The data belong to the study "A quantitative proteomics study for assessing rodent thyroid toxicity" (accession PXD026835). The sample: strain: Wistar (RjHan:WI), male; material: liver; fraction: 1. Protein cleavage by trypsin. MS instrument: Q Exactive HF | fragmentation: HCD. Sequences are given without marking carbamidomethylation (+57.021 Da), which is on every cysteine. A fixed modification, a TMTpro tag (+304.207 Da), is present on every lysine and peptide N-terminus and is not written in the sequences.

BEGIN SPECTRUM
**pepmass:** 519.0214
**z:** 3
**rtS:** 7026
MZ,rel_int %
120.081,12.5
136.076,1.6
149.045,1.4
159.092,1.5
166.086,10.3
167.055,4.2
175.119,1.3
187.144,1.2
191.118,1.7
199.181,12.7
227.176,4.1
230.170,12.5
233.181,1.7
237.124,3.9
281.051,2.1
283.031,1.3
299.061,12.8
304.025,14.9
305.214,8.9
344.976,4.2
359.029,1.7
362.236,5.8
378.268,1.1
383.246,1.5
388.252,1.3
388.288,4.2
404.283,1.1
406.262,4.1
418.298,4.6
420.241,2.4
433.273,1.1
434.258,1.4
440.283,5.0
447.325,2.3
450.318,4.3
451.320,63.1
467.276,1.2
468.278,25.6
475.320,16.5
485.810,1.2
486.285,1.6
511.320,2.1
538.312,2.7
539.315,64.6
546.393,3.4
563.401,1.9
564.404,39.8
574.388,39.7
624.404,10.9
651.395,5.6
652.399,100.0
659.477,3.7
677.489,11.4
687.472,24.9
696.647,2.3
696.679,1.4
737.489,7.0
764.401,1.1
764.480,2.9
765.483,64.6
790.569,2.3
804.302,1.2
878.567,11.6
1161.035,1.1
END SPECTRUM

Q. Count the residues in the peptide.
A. 8 residues in total.

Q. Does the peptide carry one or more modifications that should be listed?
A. The answer is no.

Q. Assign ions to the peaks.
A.
652.399 b3
539.315 b2
765.483 b4
451.320 y1
564.404 y2
468.278 b1
199.181 internal LL-CO
878.567 b5
677.489 y3
624.404 a3
305.214 intact tag
737.489 a4
440.283 a1
227.176 internal LL
659.477 y3-H2O
546.393 y2-H2O
790.569 y4
511.320 a2
136.076 imm. Y

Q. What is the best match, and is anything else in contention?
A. YALLLLLK
Est. probability: 0.99

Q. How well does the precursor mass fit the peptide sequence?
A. theoretical_mz=519.0208; error=+1.1 ppm.

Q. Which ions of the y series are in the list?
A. y1, y2, y3 and y4.

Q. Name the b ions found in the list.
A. b1, b2, b3, b4 and b5.